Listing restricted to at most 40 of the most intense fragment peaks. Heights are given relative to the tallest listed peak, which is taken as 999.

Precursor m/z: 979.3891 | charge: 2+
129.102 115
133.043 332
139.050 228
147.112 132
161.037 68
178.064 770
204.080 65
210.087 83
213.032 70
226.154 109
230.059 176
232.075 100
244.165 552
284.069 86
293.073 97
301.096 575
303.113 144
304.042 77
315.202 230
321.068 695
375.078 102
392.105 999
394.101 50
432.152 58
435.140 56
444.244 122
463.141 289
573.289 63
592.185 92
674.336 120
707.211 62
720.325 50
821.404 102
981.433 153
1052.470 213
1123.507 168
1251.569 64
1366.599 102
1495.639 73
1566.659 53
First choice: C[Carbamidomethyl]C[Carbamidomethyl]AAEDQAAC[Carbamidomethyl]FTEEAPK
Certainty: 99%
Modifications: carbamidomethylation on C1, carbamidomethylation on C2 and carbamidomethylation on C10
Theoretical neutral mass: 1956.7652 Da
Bond coverage: 15 of 16
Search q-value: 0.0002
Observed mass: 1956.764 Da
Fragment ions: 129.10 = y1-H2O, 133.04 = a1, 147.11 = y1, 204.08 = internal-C[Carbamidomethyl]A-CO, 226.15 = y2-H2O, 232.08 = internal-C[Carbamidomethyl]A, 244.17 = y2, 293.07 = a2, 303.11 = internal-C[Carbamidomethyl]AA, 315.20 = y3, 321.07 = b2, 392.11 = b3, 432.15 = internal-C[Carbamidomethyl]AAE, 444.24 = y4, 463.14 = b4, 573.29 = y5, 592.19 = b5, 674.34 = y6, 707.21 = b6, 821.40 = y7, 981.43 = y8, 1052.47 = y9, 1123.51 = y10, 1251.57 = y11, 1366.60 = y12, 1495.64 = y13, 1566.66 = y14

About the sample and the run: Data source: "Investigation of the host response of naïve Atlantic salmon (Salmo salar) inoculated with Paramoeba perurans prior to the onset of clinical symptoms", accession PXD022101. In terms of species, the sample is from Salmo salar. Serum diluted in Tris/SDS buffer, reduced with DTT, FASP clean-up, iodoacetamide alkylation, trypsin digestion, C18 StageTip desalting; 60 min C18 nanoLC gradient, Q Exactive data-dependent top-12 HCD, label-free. The sample: material: blood serum. Proteins were digested with trypsin. Measured on Q Exactive (HCD).